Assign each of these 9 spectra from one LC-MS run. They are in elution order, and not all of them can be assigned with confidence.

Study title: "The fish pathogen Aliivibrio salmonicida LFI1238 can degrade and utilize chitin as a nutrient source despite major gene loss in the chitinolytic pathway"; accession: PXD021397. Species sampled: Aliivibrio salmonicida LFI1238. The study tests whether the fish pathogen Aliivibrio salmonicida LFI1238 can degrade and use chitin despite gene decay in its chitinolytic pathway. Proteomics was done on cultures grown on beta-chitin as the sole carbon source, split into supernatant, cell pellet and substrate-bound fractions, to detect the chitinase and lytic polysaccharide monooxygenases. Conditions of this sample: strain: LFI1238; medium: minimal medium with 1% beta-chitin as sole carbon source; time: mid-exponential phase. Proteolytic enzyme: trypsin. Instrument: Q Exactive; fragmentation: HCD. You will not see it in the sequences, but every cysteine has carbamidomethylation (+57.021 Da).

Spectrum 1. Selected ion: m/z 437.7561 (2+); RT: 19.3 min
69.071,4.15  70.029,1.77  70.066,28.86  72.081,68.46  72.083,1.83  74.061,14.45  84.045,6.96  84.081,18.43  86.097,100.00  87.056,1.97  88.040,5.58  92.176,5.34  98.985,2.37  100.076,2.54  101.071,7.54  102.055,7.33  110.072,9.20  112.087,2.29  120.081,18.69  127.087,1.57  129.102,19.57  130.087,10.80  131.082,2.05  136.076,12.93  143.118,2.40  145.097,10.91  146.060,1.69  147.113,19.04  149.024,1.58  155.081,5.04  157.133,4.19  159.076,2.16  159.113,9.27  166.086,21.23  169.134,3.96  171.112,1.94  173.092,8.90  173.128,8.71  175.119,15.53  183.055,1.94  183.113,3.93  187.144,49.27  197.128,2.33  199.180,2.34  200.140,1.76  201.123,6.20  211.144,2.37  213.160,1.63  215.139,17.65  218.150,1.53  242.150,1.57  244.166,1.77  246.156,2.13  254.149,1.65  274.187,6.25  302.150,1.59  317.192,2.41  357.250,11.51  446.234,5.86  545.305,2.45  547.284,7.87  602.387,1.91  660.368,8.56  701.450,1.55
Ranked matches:
  TLLSGEVR (confidence 30%)
Ions assigned:
* 86.097 = immonium L/I
* 72.081 = immonium V
* 187.144 = a(2)
* 215.139 = b(2)
* 175.119 = y(1)
* 74.061 = a(1)
* 173.128 = internal LS-CO
* 660.368 = y(6)
* 547.284 = y(5)
* 102.055 = immonium E
* 84.045 = immonium E-H2O
* 274.187 = y(2)
* 201.123 = internal LS
* 183.113 = internal LS-H2O
* 197.128 = b(2)-H2O
* 112.087 = immonium R-NH3

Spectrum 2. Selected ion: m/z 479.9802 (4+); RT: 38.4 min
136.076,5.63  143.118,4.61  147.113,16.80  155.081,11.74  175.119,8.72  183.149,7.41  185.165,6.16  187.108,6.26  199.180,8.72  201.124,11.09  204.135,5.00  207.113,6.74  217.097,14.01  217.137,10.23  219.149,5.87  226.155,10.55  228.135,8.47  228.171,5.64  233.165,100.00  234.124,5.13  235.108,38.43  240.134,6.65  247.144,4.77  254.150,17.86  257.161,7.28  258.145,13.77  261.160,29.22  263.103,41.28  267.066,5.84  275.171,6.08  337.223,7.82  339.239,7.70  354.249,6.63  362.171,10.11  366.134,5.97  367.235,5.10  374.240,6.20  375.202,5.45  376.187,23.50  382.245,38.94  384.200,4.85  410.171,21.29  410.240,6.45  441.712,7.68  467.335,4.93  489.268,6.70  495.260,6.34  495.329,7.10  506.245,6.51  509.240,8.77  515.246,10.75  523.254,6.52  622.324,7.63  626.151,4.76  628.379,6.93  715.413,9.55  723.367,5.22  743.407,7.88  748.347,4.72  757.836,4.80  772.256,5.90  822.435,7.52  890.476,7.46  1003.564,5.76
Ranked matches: no peptide assigned

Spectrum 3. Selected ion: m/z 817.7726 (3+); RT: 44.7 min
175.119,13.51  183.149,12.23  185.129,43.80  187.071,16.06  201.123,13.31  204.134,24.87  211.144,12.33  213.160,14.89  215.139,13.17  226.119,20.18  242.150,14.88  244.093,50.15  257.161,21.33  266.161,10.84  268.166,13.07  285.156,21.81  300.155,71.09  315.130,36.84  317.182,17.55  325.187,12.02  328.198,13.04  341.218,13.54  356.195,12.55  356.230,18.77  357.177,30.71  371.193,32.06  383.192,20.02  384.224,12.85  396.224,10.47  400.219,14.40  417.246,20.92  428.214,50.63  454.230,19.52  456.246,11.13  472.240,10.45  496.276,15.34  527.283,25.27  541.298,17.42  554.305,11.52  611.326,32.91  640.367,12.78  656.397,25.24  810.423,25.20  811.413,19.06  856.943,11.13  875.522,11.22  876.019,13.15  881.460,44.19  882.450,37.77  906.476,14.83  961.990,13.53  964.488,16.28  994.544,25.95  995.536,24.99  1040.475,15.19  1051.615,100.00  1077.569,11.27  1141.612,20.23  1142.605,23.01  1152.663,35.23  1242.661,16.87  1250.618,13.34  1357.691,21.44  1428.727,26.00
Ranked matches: none found
Part of the spectrum fits: ADLALTPLNAPVAIEK (2+), giving b(2) 187.071, b(3) 300.155, b(4) 371.193, y(6) 656.397, y(10) 1051.615, y(11) 1152.663

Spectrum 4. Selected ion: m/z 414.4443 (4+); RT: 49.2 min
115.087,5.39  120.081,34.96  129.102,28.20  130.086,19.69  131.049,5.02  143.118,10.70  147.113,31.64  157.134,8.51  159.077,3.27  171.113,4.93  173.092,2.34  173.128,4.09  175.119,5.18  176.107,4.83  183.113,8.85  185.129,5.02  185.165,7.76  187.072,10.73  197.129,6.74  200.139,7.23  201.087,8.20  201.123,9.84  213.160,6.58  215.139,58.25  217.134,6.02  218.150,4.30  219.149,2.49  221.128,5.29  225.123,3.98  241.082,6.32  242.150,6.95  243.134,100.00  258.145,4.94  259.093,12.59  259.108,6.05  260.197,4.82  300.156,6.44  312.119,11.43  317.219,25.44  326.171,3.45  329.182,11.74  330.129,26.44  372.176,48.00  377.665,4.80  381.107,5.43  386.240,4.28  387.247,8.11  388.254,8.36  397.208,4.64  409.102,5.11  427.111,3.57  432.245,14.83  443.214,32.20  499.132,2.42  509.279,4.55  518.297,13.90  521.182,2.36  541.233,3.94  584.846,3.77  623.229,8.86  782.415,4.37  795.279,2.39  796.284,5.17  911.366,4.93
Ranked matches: no peptide assigned

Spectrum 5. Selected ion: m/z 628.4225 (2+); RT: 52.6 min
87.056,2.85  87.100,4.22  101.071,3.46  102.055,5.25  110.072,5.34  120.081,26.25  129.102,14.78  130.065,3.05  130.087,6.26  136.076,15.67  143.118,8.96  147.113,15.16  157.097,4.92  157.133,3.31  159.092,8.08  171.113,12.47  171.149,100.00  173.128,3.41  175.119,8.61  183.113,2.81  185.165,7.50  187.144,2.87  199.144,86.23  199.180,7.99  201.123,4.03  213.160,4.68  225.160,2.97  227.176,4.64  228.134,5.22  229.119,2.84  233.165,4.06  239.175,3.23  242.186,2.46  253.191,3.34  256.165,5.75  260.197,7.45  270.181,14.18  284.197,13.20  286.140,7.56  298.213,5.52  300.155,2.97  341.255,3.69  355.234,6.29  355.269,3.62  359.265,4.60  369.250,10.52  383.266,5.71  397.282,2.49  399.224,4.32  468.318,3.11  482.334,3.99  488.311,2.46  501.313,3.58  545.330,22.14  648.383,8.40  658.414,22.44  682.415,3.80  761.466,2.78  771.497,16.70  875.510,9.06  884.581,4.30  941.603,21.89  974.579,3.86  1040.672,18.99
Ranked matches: no confident match
Part of the spectrum fits: AVLVNIFGGIVR (2+), giving b(2) 171.113, y(1) 175.119, b(3) 284.197, b(4) 383.266, y(5) 501.313, y(6) 648.383, y(7) 761.466, y(8) 875.510, y(9) 974.579

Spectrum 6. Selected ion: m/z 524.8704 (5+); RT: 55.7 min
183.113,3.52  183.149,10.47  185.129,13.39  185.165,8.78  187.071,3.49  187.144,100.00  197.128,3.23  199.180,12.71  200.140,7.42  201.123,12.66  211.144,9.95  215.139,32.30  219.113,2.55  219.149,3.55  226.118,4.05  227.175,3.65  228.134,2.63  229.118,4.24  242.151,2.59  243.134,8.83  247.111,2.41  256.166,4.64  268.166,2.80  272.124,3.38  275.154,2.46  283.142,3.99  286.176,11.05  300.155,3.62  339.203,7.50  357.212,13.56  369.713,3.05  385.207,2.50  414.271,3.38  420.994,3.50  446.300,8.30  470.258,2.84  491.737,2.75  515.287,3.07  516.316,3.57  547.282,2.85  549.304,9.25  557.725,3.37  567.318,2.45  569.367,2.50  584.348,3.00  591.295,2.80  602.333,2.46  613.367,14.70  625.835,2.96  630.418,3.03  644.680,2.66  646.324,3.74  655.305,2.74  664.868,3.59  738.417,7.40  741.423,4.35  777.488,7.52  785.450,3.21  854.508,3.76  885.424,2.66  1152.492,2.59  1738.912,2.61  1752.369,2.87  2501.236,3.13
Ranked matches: no reliable match

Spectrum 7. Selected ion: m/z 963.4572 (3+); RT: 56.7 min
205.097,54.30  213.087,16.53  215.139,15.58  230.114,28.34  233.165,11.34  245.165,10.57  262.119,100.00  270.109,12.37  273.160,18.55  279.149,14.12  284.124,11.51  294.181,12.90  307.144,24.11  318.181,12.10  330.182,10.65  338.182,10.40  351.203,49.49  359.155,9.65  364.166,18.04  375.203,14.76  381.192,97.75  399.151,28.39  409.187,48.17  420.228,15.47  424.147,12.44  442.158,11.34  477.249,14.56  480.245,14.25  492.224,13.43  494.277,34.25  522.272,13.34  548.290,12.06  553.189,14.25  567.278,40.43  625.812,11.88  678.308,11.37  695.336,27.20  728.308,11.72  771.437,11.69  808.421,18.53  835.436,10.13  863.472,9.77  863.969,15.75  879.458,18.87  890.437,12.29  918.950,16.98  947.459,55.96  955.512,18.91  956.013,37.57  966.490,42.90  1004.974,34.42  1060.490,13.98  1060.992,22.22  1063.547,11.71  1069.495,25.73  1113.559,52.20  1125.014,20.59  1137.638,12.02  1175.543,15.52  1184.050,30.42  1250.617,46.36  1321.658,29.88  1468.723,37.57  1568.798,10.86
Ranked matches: unassigned

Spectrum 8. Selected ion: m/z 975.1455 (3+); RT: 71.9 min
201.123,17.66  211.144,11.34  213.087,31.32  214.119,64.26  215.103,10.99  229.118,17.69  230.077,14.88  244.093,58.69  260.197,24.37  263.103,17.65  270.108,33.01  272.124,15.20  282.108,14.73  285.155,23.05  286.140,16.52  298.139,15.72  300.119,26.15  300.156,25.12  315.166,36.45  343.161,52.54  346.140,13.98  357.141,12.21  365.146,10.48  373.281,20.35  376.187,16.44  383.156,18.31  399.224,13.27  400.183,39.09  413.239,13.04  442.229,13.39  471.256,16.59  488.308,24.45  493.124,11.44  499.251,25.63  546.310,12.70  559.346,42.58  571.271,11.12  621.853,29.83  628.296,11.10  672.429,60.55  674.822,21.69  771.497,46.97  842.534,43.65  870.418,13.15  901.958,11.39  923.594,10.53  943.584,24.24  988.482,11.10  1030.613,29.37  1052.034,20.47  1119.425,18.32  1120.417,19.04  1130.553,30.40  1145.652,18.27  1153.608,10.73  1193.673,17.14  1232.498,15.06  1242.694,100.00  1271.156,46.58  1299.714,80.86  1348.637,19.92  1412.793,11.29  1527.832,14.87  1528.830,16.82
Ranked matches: unidentified
Part of the spectrum fits: AGDVVDTFIDNLVPLLDKGDIIIDGGNTNFPDTNRR (4+), giving b(3) 244.093, b(4) 343.161, b(5) 442.229, y(4) 546.310, y(12) 1348.637

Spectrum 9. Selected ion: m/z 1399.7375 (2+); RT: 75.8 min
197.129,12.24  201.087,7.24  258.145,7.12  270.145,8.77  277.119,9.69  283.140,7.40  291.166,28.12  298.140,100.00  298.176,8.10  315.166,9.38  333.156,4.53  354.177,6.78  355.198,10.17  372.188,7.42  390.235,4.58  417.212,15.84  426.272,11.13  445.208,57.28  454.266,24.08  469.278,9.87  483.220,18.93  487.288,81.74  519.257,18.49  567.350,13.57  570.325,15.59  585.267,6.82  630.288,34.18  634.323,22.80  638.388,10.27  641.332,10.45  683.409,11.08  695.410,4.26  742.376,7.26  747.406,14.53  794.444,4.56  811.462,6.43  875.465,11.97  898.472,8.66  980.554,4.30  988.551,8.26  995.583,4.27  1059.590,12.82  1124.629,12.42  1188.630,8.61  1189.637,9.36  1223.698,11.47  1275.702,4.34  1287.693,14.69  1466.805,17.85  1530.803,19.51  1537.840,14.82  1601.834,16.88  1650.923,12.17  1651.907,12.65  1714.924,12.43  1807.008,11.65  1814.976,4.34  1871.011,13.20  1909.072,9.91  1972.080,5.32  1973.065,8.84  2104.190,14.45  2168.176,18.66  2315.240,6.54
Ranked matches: no peptide assigned